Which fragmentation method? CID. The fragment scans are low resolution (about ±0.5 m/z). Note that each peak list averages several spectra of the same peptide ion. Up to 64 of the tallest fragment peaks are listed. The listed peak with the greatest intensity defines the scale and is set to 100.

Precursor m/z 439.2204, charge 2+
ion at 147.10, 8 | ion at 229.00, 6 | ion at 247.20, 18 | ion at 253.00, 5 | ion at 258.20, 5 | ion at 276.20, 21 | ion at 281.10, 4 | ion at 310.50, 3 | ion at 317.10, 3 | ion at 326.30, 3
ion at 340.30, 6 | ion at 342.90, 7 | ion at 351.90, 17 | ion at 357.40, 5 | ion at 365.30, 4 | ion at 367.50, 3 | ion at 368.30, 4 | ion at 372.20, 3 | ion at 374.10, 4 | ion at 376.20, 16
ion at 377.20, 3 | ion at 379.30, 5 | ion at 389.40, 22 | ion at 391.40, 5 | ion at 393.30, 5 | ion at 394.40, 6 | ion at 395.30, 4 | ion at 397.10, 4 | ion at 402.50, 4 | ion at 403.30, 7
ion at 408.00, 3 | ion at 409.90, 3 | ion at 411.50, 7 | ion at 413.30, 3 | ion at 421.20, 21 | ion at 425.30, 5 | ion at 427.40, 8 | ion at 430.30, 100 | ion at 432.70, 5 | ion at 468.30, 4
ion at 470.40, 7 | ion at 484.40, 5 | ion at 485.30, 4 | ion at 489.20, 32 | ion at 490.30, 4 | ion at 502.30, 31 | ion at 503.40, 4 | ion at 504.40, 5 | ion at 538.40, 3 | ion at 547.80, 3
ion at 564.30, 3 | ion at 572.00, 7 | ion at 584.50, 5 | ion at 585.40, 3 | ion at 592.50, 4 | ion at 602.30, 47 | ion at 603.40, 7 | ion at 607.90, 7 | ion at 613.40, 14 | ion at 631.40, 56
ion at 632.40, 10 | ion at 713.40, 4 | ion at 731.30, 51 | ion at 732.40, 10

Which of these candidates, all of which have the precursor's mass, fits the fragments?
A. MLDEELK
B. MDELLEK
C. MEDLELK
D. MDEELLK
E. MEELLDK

Candidate B. b and y ions matched to peaks: 6 for A, 11 for B, 7 for C, 7 for D and 4 for E.

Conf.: 99%
Peak assignments:
147.10: y1
229.00: b2-H2O
247.20: b2
258.20: y2-H2O
276.20: y2
372.20: y3-NH3
376.20: b3
377.20: b3 isotope
389.40: y3
430.30: precursor-H2O^2+
484.40: y4-H2O
489.20: b4
490.30: b4 isotope
502.30: y4
503.40: y4 isotope
602.30: b5
603.40: b5 isotope
613.40: y5-H2O
631.40: y5
632.40: y5 isotope
713.40: b6-H2O
731.30: b6
732.40: b6 isotope